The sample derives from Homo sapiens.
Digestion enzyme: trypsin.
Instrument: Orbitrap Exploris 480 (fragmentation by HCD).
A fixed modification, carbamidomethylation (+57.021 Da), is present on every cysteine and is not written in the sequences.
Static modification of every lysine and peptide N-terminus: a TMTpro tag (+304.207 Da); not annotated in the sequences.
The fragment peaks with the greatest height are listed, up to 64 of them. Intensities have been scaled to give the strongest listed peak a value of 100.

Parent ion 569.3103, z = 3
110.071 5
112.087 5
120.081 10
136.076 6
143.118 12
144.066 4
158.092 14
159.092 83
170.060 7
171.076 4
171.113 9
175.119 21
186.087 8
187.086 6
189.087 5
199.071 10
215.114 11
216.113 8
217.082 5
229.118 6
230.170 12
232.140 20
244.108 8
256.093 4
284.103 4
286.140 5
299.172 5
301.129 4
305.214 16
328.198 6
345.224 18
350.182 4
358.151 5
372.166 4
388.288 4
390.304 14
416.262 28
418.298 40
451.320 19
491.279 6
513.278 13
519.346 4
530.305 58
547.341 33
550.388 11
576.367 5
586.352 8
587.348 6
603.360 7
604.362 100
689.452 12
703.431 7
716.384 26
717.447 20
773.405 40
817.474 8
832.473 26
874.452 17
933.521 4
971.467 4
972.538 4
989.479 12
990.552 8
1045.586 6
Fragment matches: 604.362 is b3 | 159.092 is Imm-W | 530.305 is y5 | 773.405 is y7 | 418.298 is b1 | 547.341 is b2 | 416.262 is y4 | 716.384 is y6 | 832.473 is b5 | 175.119 is y1 | 232.140 is y2 | 717.447 is b4 | 345.224 is y3 | 874.452 is y8 | 305.214 is whole tag | 390.304 is a1 | 158.092 is y1-NH3 | 513.278 is y5-NH3 | 689.452 is a4 | 143.118 is internal-GL-CO | 989.479 is y9 | 215.114 is y2-NH3 | 199.071 is internal-DT-H2O | 171.113 is internal-GL | 586.352 is b3-H2O | 186.087 is internal-NA | 990.552 is b7 | 244.108 is internal-GW | 216.113 is internal-GW-CO | 328.198 is y3-NH3 | 229.118 is internal-LD | 286.140 is internal-GLD | 112.087 is Imm-R-NH3 | 189.087 is internal-DT-CO | 358.151 is internal-GWN | 299.172 is internal-NAL | 217.082 is internal-DT | 576.367 is a3 | 519.346 is a2 | 972.538 is b7-H2O | 971.467 is y9-H2O | 933.521 is b6 | 301.129 is internal-WN | 350.182 is y6-NH3 2+ | 372.166 is internal-WNA
Sequence: LEGLDTGWNALGR (near certain)
Elemental formula: C69[13C]7H121N19[15N]2O23; Calculated monoisotopic mass: 1704.9120 Da; Explained intensity: 85%; Backbone bonds with an ion: 12 of 12; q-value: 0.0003; Measured neutral mass: 1704.909 Da